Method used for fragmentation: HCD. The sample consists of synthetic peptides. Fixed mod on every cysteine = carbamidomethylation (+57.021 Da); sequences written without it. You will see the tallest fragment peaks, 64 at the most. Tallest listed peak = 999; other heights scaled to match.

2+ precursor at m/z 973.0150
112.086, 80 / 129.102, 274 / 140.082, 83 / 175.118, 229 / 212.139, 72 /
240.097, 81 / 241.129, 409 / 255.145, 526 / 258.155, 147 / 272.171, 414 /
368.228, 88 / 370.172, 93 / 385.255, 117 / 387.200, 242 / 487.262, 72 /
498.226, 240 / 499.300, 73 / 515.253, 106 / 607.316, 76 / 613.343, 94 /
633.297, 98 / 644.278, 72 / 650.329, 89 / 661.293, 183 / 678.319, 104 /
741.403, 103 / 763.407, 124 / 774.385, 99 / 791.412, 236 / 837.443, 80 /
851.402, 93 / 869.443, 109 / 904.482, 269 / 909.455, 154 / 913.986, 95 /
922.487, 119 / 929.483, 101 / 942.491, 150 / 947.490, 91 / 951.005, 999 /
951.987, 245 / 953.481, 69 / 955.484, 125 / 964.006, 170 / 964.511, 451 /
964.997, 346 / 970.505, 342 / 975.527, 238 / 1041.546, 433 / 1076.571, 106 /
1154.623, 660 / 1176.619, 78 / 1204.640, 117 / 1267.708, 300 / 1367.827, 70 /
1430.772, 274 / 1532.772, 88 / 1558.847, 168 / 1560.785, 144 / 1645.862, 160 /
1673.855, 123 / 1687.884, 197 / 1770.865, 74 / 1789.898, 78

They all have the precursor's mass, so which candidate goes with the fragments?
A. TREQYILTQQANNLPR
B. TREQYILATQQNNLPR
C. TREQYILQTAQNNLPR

B fits best. Matching the b and y ions to the spectrum gives 21 for A, 27 for B and 23 for C.

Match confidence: 99%
Fragment ions: 1154.623 [y_10] | 255.145 [y_2-NH3] | 964.511 [precursor-NH3 2+] | 1041.546 [y_9] | 272.171 [y_2] | 241.129 [b_2-NH3] | 970.505 [y_8] | 1267.708 [y_11] | 1430.772 [y_12] | 904.482 [b_7] | 387.200 [b_3] | 498.226 [b_4-NH3] | 975.527 [b_8] | 791.412 [b_6] | 175.118 [y_1] | 1687.884 [y_14] | 661.293 [b_5-NH3] | 964.006 [precursor-H2O 2+] | 1558.847 [y_13] | 1645.862 [a_14] | 258.155 [b_2] | 1560.785 [b_13] | 763.407 [a_6] | 1673.855 [b_14] | 922.487 [y_15 2+] | 385.255 [y_3] | 1204.640 [b_10] | 869.443 [y_7] | 515.253 [b_4] | 1076.571 [b_9] | 678.319 [b_5] | 741.403 [y_6] | 774.385 [b_6-NH3] | 913.986 [y_15-NH3 2+] | 613.343 [y_5] | 370.172 [b_3-NH3] | 650.329 [a_5] | 368.228 [y_3-NH3] | 1532.772 [a_13] | 837.443 [b_14 2+] | 112.086 [R-NH3 immonium] | 499.300 [y_4] | 487.262 [a_4] | 953.481 [y_8-NH3]